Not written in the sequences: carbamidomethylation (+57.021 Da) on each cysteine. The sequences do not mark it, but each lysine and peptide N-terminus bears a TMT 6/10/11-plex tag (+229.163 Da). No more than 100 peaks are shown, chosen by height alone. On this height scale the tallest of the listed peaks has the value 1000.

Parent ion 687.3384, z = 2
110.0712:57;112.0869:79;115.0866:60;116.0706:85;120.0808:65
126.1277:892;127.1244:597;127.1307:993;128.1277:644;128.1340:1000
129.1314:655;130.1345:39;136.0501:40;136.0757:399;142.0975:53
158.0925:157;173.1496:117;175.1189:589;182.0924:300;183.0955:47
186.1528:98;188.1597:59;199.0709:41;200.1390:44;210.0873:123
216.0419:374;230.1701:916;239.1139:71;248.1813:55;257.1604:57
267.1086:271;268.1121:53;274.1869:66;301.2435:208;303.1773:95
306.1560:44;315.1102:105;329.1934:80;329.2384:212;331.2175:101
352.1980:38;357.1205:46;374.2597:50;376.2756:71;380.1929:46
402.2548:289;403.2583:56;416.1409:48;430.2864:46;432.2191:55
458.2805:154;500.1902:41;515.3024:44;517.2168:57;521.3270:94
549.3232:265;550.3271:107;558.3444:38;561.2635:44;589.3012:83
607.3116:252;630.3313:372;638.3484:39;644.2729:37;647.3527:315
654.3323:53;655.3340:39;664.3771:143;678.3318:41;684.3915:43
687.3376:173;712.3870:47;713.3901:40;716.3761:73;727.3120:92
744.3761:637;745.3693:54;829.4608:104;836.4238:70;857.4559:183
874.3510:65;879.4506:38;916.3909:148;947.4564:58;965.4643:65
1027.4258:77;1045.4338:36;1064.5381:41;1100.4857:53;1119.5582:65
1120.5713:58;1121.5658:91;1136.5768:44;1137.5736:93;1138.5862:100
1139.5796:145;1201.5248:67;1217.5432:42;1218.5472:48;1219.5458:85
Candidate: VEGDNIY(+79.97)VR [very high]
Chemical formula: C54[13C]4H94N14[15N]O21P | Theoretical neutral mass: 1372.6591 Da | Precursor error: +2.3 ppm | Bonds covered: 8 of 8 | Protein match: Band 4.1-like protein 2 (EPB41L2, O43491) | Neutral mass: 1372.662 Da
Interpreted peaks:
175.12 y1
274.19 y2
517.22 y3
916.39 y7
1045.43 y8
329.24 b1
458.28 b2
515.30 b3
630.33 b4
744.38 b5
857.46 b6
1100.49 b7
158.09 y1-NH3
257.16 y2-NH3
500.19 y3-NH3
727.31 y5-NH3
1027.43 y8-H2O
301.24 a1
430.29 a2
716.38 a5
829.46 a6
638.35 prec-H3PO4²⁺
678.33 prec-H2O²⁺
687.34 prec²⁺
416.14 internal EGDN
112.09 immonium R-NH3
136.08 immonium Y
216.04 immonium Y(ph)
230.17 tag ion
126.13 reporter
127.12 reporter
127.13 reporter
128.13 reporter
128.13 reporter
129.13 reporter
130.13 reporter

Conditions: The specimen is from Homo sapiens. Recorded for this sample: strain: KKU-055; material: biliary tract cancer cells; extract: IMAC phosphopeptide enrichment. The protease here was trypsin. Instrument | Q Exactive.